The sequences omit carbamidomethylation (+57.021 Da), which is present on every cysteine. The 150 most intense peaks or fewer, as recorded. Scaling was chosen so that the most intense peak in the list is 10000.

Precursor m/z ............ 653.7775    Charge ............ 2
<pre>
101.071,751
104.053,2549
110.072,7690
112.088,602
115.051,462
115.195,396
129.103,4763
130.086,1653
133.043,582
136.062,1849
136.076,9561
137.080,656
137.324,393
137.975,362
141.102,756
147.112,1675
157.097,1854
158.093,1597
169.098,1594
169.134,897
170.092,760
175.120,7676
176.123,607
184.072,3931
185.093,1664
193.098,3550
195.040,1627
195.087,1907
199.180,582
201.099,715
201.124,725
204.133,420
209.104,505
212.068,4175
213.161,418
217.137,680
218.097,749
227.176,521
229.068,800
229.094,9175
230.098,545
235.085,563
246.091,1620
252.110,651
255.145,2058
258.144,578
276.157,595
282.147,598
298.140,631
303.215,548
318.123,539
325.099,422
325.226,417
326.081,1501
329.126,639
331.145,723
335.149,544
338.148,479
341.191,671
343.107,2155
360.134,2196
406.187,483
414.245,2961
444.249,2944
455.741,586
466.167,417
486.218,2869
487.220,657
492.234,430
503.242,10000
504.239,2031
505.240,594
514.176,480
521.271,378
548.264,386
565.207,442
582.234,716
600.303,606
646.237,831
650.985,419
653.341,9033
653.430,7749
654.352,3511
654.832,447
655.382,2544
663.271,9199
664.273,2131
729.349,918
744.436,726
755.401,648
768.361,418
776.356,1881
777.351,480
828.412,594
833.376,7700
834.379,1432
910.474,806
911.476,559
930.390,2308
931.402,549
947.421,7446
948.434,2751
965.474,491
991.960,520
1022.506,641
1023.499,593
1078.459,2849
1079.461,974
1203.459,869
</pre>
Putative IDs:
1. NNMNGLCPACR 99%
Calculated monoisotopic mass: 1305.5376 Da; Precursor error: +2.1 ppm; Explained intensity: 45%; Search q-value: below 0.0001; Species: Neurospora crassa; Residues whose order the peaks leave open: none
Marked peaks: y1 = 175.120 | y2 = 335.149 | y3 = 406.187 | y4 = 503.242 | y5 = 663.271 | y6 = 776.356 | y7 = 833.376 | y8 = 947.421 | y9 = 1078.459 | b2 = 229.094 | b3 = 360.134 | y1-17 = 158.093 | y2-17 = 318.123 | y4-17 = 486.218 | y8-17 = 930.390 | b2-17 = 212.068 | b3-17 = 343.107 | b5-17 = 514.176 | a2 = 201.099 | int(PA-28) = 141.102 | int(PA) = 169.098 | int(NM-28) = 218.097 | int(NM) = 246.091 | int(CPA) = 329.126 | int(GLC) = 331.145 | imm(M) = 104.053 | imm(R-17) = 112.088 | imm(C(cam)) = 133.043 | y1 isotope = 176.123 | b2 isotope = 230.098 | y4-17 isotope = 487.220 | y5 isotope = 664.273 | y7 isotope = 834.379 | y9 isotope = 1079.461

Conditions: The material is from Neurospora crassa. Experimental condition: strain: FGSC 2489; genotype: wild type; medium: Vogel's salts, pre-grown on 2% sucrose; treatment: cellobiose; dose: 0.5%; time: 2 minute. Cleaved with trypsin. These spectra were measured on Q Exactive.